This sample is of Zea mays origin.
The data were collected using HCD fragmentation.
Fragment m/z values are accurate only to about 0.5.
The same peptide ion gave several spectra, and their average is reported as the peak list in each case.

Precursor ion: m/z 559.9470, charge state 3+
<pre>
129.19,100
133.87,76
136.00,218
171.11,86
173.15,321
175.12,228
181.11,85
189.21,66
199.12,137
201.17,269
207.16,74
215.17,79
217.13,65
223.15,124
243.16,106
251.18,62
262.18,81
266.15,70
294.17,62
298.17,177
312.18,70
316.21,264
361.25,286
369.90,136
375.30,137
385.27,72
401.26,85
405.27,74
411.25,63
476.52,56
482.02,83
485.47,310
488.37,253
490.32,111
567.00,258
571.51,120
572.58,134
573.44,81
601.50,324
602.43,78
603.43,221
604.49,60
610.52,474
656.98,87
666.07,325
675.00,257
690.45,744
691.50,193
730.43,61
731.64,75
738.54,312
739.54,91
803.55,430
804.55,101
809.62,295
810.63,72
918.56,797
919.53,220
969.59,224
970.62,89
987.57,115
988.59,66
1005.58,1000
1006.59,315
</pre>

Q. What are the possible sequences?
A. ESLESYC[Carbamidomethyl]AHLLLSR
ID confidence: very strong

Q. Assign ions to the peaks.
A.
136.00,imm. Y
175.12,y1
189.21,a2
199.12,b2-18
217.13,b2
262.18,y2
312.18,b3-18
369.90,y6(2+)
375.30,y3
405.27,y7(2+)
476.52,y8-18(2+)
485.47,y8(2+)
488.37,y4
567.00,y9(2+)
601.50,y5
602.43,y5 isotope
610.52,y10(2+)
666.07,y11-18(2+)
675.00,y11(2+)
731.64,y12(2+)
738.54,y6
739.54,y6 isotope
809.62,y7
810.63,y7 isotope
969.59,y8
970.62,y8 isotope

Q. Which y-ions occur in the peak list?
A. y1, y2, y3, y4, y5, y6, y7, y8, y9, y10, y11 and y12.

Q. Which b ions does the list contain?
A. b2.

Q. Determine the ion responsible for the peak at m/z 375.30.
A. Assignment for m/z 375.30: y3, i.e. the last 3 residues (LSR), charge 1+.